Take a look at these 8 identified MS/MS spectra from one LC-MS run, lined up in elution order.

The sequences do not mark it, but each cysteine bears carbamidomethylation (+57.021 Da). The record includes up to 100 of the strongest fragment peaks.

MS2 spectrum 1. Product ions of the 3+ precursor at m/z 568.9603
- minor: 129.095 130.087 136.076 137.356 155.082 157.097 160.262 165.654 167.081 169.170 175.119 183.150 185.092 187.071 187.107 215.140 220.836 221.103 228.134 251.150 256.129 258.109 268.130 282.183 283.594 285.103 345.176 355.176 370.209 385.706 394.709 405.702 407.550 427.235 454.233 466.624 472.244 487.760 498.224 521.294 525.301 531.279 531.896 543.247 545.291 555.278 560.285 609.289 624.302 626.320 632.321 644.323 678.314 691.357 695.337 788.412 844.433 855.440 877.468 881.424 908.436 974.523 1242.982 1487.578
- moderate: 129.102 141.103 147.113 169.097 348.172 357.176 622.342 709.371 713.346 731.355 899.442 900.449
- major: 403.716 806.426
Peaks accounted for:
- 129.10: y1-H2O
- 130.09: y1-NH3
- 141.10: internal PA-CO
- 147.11: y1
- 157.10: internal SP-CO
- 167.08: internal SP-H2O
- 169.10: internal PA
- 185.09: internal SP
- 187.07: internal DA
- 256.13: internal SPA
- 357.18: b7-H2O^2
- 394.71: y8-H2O^2
- 403.72: y8^2
- 405.70: b8-H2O^2
- 454.23: b4-H2O
- 472.24: b4
- 487.76: y10^2
- 521.29: y5
- 531.28: y11^2
- 622.34: y6
- 626.32: b6-H2O
- 644.32: b6
- 691.36: y7-H2O
- 709.37: y7
- 713.35: b7-H2O
- 731.36: b7
- 788.41: y8-H2O
- 806.43: y8
- 877.47: y9
- 881.42: b9-H2O
- 899.44: b9
- 900.45: b9 M+1
- 974.52: y10
What it could be:
* KEVDATSPAPSTSSTVK (confidence 98%)

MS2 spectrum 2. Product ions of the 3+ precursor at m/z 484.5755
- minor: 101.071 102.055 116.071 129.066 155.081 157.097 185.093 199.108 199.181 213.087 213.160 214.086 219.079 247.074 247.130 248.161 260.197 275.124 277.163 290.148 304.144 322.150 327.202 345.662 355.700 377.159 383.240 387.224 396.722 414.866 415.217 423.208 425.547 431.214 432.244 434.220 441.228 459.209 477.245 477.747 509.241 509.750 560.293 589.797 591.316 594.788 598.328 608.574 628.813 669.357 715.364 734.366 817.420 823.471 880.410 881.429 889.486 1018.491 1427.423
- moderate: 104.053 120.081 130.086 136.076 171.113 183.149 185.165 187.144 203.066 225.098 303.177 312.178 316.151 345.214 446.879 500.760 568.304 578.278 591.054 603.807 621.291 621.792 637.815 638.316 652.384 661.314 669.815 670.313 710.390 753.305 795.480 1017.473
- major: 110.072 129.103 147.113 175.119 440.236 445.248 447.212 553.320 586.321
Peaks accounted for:
- 104.05: immonium M
- 110.07: immonium H
- 116.07: y2-NH3^2
- 120.08: immonium F
- 129.10: y1-H2O
- 130.09: y1-NH3
- 147.11: y1
- 183.15: a2
- 248.16: y2
- 322.15: internal PSH
- 327.20: y3-H2O
- 345.21: y3
- 415.22: y4-NH3
- 432.24: y4
- 446.88: y12^3
- 459.21: internal PSHH
- 477.25: y9-CH4SO^2
- 509.24: y9^2
- 568.30: y6-H2O
- 586.32: y6
- 621.29: y11^2
- 621.79: y11^2 M+1
- 637.82: y12-CH4SO^2
- 638.32: y12-CH4SO^2 M+1
- 661.31: y12-NH3^2
- 669.36: y7-CH4SO
- 669.82: y12^2
- 670.31: y12^2 M+1
- 880.41: y8
- 1017.47: y9
What it could be:
* IPSHHFM(ox)PGSPTK (confidence 99%)

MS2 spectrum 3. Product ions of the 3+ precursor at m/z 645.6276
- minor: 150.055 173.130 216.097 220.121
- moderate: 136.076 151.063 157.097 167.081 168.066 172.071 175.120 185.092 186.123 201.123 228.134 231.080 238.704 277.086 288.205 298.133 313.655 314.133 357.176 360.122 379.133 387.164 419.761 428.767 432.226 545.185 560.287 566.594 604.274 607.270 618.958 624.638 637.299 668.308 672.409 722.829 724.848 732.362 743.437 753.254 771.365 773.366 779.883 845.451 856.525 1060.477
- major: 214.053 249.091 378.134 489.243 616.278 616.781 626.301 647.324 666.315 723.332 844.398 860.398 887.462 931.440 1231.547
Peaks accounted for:
- 175.12: y1
- 185.09: b2-CH4SO
- 231.08: b2-H2O
- 249.09: b2
- 313.66: y5^2
- 314.13: b3-CH4SO
- 357.18: internal ELN
- 360.12: b3-H2O
- 378.13: b3
- 432.23: y3
- 489.24: y4
- 607.27: y11-H2O^2
- 616.28: y11^2
- 616.78: y11^2 M+1
- 626.30: y5
- 722.83: y13^2
- 773.37: y6
- 860.40: y7
- 931.44: y8
- 1060.48: y9
- 1231.55: y11
What it could be:
* TM(ox)ELNVGNEASFHGQER (confidence 99%)

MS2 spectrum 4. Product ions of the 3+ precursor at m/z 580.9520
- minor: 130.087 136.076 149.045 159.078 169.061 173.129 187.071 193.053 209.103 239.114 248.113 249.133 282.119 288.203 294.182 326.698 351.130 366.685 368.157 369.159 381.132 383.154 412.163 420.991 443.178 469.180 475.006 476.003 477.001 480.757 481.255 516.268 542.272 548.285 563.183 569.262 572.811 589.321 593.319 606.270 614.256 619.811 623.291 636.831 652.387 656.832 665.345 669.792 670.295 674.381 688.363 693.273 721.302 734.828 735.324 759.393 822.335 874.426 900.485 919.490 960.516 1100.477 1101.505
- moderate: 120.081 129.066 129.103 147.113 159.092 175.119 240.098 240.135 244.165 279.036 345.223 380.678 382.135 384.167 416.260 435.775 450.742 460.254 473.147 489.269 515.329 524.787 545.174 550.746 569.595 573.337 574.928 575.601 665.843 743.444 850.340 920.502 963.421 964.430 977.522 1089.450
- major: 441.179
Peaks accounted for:
- 159.09: immonium W
- 169.06: b2
- 175.12: y1
- 282.12: internal GSH
- 288.20: y2
- 326.70: y5^2
- 384.17: a4
- 412.16: b4
- 416.26: y3
- 469.18: b5
- 480.76: y9-NH3^2
- 481.26: y9-NH3^2 M+1
- 489.27: y9^2
- 515.33: y4
- 516.27: y10-NH3^2
- 524.79: y10^2
- 593.32: y11^2
- 636.83: y12^2
- 652.39: y5
- 656.83: y13-NH3^2
- 665.35: y13^2
- 693.27: b7
- 920.50: y8
- 960.52: y9-NH3
- 977.52: y9
- 1089.45: b12
What it could be:
* (pyro)-QGGWGSHAGPGNHVQLR (confidence 99%)

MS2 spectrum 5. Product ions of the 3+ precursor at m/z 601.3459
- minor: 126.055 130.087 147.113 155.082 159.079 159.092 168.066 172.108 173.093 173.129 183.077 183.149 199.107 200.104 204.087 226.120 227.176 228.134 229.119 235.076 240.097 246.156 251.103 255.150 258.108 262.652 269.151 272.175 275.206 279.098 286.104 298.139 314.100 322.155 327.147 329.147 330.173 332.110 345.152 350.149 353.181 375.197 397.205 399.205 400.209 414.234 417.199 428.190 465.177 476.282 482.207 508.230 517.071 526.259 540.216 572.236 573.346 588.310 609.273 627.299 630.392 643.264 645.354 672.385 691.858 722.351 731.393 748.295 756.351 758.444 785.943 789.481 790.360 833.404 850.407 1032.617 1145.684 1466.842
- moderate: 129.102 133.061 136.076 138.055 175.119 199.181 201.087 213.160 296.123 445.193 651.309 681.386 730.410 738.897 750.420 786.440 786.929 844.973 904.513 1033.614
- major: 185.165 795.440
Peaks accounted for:
- 129.10: y1-H2O
- 130.09: y1-NH3
- 147.11: y1
- 185.17: a2
- 199.18: internal LL-CO
- 213.16: b2
- 227.18: internal LL
- 229.12: internal ID
- 275.21: y2
- 314.10: internal DSE-H2O
- 332.11: internal DSE
- 445.19: internal IDSE
- 476.28: y4
- 573.35: y10^2
- 672.39: y12-H2O^2
- 681.39: y12^2
- 738.90: y13^2
- 786.44: y14-H2O^2
- 786.93: y14-NH3^2
- 789.48: y7
- 795.44: y14^2
- 844.97: y15^2
- 904.51: y8
- 1145.68: y10
What it could be:
* IVIDSEIKDSLLSNKK (confidence 99%)

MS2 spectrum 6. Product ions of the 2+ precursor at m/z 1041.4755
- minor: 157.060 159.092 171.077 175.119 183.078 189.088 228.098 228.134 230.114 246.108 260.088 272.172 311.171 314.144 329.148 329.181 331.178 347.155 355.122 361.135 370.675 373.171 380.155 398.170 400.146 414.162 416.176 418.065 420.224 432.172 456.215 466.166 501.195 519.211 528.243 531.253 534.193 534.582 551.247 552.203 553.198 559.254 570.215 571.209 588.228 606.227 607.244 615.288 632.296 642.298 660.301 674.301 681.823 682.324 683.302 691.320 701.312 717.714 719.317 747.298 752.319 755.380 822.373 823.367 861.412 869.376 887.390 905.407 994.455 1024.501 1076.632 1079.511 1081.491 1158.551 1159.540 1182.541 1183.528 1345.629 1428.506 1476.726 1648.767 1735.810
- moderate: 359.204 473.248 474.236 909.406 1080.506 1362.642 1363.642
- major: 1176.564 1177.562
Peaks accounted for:
- 157.06: b2-H2O
- 159.09: immonium W
- 171.08: internal TS-H2O
- 175.12: y1
- 189.09: internal TS
- 228.10: b3-H2O
- 246.11: b3
- 260.09: internal SGD
- 272.17: y2
- 329.15: b4-H2O
- 329.18: internal GLSA
- 347.16: b4
- 359.20: y3
- 361.14: internal TSGD
- 373.17: internal SGDI
- 416.18: b5-H2O
- 456.22: y4-H2O
- 474.24: y4
- 588.23: b7-H2O
- 606.23: b7
- 682.32: y12^2
- 701.31: b8-H2O
- 719.32: b8
- 752.32: y6
- 823.37: y7
- 887.39: b9-H2O
- 905.41: b9
- 1080.51: y10
- 1159.54: y11-H2O
- 1177.56: y11
- 1345.63: y12-H2O
- 1363.64: y12
- 1476.73: y13
- 1648.77: y15
- 1735.81: y16
What it could be:
* SSATSGDIWPGLSAYDN(deam)SPR (confidence 99%)

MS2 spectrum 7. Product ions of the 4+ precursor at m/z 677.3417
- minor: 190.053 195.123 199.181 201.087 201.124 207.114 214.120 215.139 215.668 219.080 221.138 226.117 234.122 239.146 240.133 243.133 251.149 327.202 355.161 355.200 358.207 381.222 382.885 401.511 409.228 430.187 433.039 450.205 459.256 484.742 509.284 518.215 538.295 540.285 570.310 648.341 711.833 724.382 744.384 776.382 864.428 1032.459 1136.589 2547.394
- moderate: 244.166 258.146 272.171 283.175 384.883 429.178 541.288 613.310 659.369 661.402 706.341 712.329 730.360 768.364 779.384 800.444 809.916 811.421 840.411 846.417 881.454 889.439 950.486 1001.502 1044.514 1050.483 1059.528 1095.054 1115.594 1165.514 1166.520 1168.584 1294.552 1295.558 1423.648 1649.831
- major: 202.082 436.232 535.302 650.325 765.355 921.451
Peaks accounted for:
- 240.13: b3-H2O
- 258.15: b3
- 355.16: b4-NH3
- 436.23: y3
- 535.30: y4
- 650.33: y5
- 711.83: y12^2
- 712.33: y12^2 M+1
- 765.36: y6
- 768.36: y13^2
- 846.42: y7-H2O
- 864.43: y7
- 881.45: y15^2
- 921.45: y8
- 1032.46: y9-H2O
- 1050.48: y9
- 1165.51: y10
- 1166.52: y10 M+1
- 1294.55: y11
- 1295.56: y11 M+1
What it could be:
* GLSNFTSTHLLLKEDEGVDDVNFR (confidence 99%)

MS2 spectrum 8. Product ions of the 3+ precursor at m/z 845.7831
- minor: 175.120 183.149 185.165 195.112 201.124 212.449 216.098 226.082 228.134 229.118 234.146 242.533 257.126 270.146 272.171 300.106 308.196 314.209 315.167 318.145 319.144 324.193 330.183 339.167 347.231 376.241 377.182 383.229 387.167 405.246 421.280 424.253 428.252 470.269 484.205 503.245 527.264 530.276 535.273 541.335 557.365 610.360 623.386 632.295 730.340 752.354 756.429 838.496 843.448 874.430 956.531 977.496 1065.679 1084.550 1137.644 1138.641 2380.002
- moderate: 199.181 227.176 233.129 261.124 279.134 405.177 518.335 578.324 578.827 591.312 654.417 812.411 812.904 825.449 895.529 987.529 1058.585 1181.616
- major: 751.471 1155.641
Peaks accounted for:
- 195.11: internal PP
- 199.18: a2
- 201.12: internal LS
- 216.10: internal SQ
- 227.18: b2
- 228.13: internal QV
- 233.13: internal YP-CO
- 234.15: y2
- 261.12: internal YP
- 308.20: internal PPL
- 314.21: b3
- 315.17: internal SQV
- 318.15: internal PYG
- 339.17: internal GSPP
- 347.23: y3
- 376.24: y7^2
- 405.18: internal PYGS
- 421.28: internal PPLI
- 424.25: b4-H2O
- 428.25: internal LSQV
- 518.34: internal PPPLI
- 541.34: b5
- 557.37: y5
- 578.32: y11^2
- 578.83: y11^2 M+1
- 610.36: b6-H2O
- 654.42: y6
- 751.47: y7
- 756.43: b8
- 825.45: b9-H2O
- 838.50: y8
- 843.45: b9
- 895.53: y9
- 956.53: b10
- 1058.59: y10
- 1137.64: y11-H2O
- 1155.64: y11
What it could be:
* LLSQVSGASLSSSYPYGSPPPLISK (confidence 99%)

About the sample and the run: Biological source: Homo sapiens. Recorded for this sample: strain: COLO320. The protease here was trypsin. How were the ions fragmented? By HCD.